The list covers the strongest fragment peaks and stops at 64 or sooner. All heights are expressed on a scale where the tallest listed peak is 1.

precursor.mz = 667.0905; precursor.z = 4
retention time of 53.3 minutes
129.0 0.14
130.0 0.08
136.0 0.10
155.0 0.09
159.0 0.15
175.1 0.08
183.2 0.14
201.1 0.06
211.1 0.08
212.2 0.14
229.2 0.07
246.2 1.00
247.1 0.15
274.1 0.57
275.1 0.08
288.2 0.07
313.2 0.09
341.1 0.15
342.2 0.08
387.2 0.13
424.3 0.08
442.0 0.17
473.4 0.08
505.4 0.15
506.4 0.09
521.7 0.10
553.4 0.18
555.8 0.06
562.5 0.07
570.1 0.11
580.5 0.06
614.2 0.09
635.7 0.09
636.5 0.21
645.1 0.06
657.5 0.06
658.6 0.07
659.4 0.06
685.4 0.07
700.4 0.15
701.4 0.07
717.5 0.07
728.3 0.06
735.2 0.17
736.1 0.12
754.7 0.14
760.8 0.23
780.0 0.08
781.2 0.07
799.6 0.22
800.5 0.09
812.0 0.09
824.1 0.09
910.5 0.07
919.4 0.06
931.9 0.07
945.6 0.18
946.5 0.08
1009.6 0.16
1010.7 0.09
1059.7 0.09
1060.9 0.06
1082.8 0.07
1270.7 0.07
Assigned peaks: 175.1 is y1+ +R, 288.2 is y2+ +L, 553.4 is y4+ +HQ, 700.4 is y5+ +M[+15.9949], 799.6 is y6+ +V, 1009.6 is y8+ +PL, 505.4 is y8++, 562.5 is y9++ +N, 685.4 is y11++ +MD, 735.2 is y12++ +V, 812.0 is y14++ +PG, 919.4 is y16++ +KS, 760.8 is y20+++, 274.1 is b2+ +C[+57.0215]I, 387.2 is b3+ +I, 910.5 is y16-H2O++, 580.5 is b5-H2O+, 246.2 is a2+, 701.4 is y5+ M+1, 800.5 is y6+ M+1, 1010.7 is y8+ M+1
Assignment: C[+57.0215]IIPNETKSPGVMDNPLVM[+15.9949]HQLR [0.99]
Modifications: carbamidomethylation on C1 and oxidation on M19; Theoretical neutral mass: 2664.3186 Da; Explained intensity: 48%; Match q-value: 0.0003; Species: Homo sapiens; Measured neutral mass: 2664.333 Da; Order not fixed by the main ion series: C1-I2, P4-T7, K8-S9, P10-G11, M13-D14, P16-L17, H20-Q21

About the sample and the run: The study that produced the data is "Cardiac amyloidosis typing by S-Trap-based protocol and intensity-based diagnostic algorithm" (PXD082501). Biological source: Homo sapiens. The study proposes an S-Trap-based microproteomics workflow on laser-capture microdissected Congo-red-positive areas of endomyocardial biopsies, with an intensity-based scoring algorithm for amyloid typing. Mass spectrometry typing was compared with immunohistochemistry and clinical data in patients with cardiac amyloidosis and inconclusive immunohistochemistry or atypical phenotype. Experimental condition: material: endomyocardial biopsy, amyloid-rich microdissected area; clinical group: cardiac amyloidosis; extract: S-Trap tryptic digest. Digestion of the proteins employed trypsin. Acquired on Orbitrap Fusion with HCD. Fragment m/z values are accurate only to about 0.5.